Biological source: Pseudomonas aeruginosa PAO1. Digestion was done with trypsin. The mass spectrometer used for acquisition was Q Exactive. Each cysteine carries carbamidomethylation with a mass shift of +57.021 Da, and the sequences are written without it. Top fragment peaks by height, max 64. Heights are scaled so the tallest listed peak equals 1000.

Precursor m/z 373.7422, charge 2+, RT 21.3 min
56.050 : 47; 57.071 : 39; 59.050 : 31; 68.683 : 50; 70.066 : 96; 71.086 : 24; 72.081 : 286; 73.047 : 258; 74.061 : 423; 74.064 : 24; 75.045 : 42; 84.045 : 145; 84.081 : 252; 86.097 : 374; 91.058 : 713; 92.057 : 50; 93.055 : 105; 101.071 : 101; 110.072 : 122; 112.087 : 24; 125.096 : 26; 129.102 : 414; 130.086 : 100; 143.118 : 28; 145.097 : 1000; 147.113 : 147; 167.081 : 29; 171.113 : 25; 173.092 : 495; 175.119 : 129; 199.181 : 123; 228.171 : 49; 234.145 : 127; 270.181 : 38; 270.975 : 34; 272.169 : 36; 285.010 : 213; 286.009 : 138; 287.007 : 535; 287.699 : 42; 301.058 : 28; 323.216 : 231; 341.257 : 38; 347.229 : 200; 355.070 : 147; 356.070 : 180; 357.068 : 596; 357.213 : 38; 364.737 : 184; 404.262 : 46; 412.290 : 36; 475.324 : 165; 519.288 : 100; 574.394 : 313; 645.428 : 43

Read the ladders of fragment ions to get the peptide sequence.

The precursor ion (m/z 373.7422, charge 2+) has a neutral mass of 745.470 Da.

y series | from C-terminus | start H2O + H+ (19.018):
y1 147.113: +128.095 = K
y2 234.145: +87.032 = S
y3 347.229: +113.084 = L/I
y4 475.324: +128.095 = K
y5 574.394: +99.070 = V
y6 645.428: +71.034 = A
From the final y ion to the whole peptide (MH+): 101.05 = T

The sequence assigned to this spectrum is TAVKLSK, and its computed mass is 745.470 Da. The masses do not tell L from I, so that choice is not read from the ladders.

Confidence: 99%
Marked peaks: V immonium (72.081); a1 (74.061); K-NH3 immonium (84.081); L/I immonium (86.097); y1-H2O (129.102); y1-NH3 (130.086); int(AV-CO) (143.118); a2 (145.097); y1 (147.113); int(AV) (171.113); b2 (173.092); int(VK) (228.171); y2 (234.145); y5^2 (287.699); y6^2 (323.216); int(VKL) (341.257); y3 (347.229); precursor-H2O^2 (364.737); int(AVKL) (412.290); y4 (475.324); y5 (574.394); y6 (645.428)